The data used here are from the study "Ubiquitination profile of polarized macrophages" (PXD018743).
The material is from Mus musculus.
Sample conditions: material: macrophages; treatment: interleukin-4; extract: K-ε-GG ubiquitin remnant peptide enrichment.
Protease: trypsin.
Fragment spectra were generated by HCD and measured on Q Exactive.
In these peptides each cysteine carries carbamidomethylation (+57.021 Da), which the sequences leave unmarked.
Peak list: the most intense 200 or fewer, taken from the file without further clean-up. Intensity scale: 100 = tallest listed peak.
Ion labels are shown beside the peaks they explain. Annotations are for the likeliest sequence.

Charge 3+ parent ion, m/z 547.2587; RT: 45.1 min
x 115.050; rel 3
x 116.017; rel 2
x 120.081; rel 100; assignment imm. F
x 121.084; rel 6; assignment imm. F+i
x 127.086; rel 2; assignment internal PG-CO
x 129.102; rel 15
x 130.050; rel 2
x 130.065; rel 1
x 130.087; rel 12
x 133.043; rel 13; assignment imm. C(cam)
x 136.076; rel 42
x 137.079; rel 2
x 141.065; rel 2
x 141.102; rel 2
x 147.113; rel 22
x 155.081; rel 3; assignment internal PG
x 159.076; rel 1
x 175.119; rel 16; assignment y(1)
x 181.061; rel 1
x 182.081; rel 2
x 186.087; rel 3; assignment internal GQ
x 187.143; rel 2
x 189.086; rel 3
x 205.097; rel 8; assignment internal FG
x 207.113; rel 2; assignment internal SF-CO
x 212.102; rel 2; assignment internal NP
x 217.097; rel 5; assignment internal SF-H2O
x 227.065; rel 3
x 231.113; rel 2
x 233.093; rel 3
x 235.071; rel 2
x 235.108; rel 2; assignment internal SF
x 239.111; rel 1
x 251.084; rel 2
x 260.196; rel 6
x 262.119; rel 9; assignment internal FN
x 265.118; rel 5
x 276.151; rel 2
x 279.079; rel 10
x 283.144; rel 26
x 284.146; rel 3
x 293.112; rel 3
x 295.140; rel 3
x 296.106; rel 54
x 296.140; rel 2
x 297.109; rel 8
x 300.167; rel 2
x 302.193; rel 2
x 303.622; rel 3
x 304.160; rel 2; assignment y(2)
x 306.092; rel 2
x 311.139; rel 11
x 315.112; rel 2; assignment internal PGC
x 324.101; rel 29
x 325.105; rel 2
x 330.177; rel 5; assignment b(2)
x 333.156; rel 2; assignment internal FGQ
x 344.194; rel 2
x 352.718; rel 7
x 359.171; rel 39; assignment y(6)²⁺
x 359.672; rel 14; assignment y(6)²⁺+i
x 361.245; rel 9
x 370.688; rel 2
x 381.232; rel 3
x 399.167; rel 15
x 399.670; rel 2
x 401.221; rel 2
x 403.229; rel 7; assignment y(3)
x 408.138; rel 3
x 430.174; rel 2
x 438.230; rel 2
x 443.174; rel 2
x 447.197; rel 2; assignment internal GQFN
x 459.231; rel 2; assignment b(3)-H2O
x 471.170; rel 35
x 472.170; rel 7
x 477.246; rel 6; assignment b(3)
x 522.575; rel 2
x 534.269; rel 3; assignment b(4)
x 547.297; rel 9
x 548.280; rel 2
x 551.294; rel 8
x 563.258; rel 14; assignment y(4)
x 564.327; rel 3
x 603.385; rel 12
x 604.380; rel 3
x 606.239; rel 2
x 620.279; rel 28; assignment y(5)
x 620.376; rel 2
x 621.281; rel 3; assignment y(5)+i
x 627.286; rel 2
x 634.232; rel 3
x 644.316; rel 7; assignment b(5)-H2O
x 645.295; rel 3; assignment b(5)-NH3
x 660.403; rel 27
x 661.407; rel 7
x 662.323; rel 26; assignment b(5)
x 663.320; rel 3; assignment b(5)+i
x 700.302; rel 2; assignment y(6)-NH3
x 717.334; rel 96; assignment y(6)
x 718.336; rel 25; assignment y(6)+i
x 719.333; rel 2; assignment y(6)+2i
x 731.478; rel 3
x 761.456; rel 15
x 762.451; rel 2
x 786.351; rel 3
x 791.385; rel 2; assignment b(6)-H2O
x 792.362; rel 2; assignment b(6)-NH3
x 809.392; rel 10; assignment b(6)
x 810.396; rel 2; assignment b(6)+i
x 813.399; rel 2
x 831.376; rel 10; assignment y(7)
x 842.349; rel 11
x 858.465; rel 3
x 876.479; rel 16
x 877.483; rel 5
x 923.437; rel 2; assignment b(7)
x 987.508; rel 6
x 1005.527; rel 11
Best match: K[+114.0429]SFGQFNPGCVER
Match confidence: 99%
Modified residues: a diglycine remnant of ubiquitin on K1 | Formula: C70H106N22O22S | Monoisotopic mass: 1638.7573 Da | Mass error: -1.8 ppm | Bonds covered: 11 of 12 | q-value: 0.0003 | Neutral mass: 1638.754 Da | Order not fixed by the main ion series: K1-S2